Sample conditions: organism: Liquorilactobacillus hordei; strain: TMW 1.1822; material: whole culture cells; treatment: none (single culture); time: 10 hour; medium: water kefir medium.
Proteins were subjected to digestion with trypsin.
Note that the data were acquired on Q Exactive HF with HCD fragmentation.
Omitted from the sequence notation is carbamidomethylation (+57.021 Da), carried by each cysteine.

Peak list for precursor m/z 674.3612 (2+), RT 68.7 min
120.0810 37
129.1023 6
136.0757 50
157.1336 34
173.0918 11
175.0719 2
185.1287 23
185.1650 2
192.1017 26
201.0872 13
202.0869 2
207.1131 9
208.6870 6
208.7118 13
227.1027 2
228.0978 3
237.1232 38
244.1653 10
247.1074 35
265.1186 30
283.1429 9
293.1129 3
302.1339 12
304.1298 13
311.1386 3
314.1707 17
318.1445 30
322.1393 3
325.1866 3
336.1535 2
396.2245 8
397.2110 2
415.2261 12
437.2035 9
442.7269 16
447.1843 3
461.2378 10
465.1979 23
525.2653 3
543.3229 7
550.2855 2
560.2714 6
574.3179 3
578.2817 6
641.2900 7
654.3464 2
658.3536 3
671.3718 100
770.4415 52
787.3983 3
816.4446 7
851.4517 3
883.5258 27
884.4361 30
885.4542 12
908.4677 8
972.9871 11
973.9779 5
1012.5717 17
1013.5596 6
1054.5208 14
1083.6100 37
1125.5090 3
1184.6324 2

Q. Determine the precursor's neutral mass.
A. Subtract 1.00728 from the m/z and multiply the result by 2: 1346.708 Da.

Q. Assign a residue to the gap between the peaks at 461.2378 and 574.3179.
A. Observed difference: 113.0801. Matching residue: leucine or isoleucine (L/I). Residue mass: 113.0841.

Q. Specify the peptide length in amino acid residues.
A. Its length is 12 residues.

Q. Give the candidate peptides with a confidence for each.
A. YTAEIVPLNAEK (firm)

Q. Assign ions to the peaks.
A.
  461.2378 y4
  574.3179 y5
  671.3718 y6
  770.4415 y7
  883.5258 y8
  1012.5717 y9
  1083.6100 y10
  265.1186 b2
  336.1535 b3
  465.1979 b4
  578.2817 b5
  129.1023 y1-H2O
  654.3464 y6-NH3
  247.1074 b2-H2O
  318.1445 b3-H2O
  447.1843 b4-H2O
  560.2714 b5-H2O
  237.1232 a2
  437.2035 a4
  550.2855 a5
  173.0918 internal-TA
  201.0872 internal-AE
  302.1339 internal-TAE
  314.1707 internal-AEI
  325.1866 internal-PLN
  396.2245 internal-PLNA
  525.2653 internal-PLNAE
  136.0757 immonium Y

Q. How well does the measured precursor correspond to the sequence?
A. Against the calculated m/z of 674.3614, the error is -0.2 ppm.